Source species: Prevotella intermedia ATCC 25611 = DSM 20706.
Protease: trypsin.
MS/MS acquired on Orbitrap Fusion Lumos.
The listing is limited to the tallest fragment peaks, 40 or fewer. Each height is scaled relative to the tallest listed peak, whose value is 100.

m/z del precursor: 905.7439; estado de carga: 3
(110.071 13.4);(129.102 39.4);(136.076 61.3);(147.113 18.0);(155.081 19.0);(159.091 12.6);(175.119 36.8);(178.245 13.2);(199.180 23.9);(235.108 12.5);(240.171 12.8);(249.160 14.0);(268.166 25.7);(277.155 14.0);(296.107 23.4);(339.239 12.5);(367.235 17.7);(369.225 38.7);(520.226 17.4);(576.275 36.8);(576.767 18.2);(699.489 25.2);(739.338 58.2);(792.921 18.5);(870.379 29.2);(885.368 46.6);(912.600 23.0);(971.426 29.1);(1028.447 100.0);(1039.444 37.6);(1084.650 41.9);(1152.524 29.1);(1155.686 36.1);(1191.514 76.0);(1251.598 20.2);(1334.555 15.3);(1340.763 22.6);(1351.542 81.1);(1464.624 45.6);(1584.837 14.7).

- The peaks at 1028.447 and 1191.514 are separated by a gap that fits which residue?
  That is a gap of 163.067, so it matches tyrosine (Y) (residue mass 163.063).

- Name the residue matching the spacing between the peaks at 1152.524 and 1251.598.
  The interval measures 99.074 and matches valine (V), residue mass 99.068.

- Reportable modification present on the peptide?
  Yes. Present: oxidation on M1 and carbamidomethylation on C13.

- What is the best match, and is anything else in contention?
  M(+15.99)SKYETEPGLVIC(+57.02)YGTMYGNTER
How sure: confident

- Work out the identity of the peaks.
  136.08 = Y immonium; 155.08 = int PG; 175.12 = y1; 268.17 = int PGL; 367.24 = int PGLV; 520.23 = b9^2+; 576.28 = y5; 576.77 = b10^2+; 739.34 = y6; 870.38 = y7; 885.37 = b7; 971.43 = y8; 1028.45 = y9; 1039.44 = b9; 1152.52 = b10; 1191.51 = y10; 1251.60 = b11; 1351.54 = y11; 1464.62 = y12

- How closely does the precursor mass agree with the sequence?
  Theoretical m/z = 905.7415, thus error = +2.7 ppm.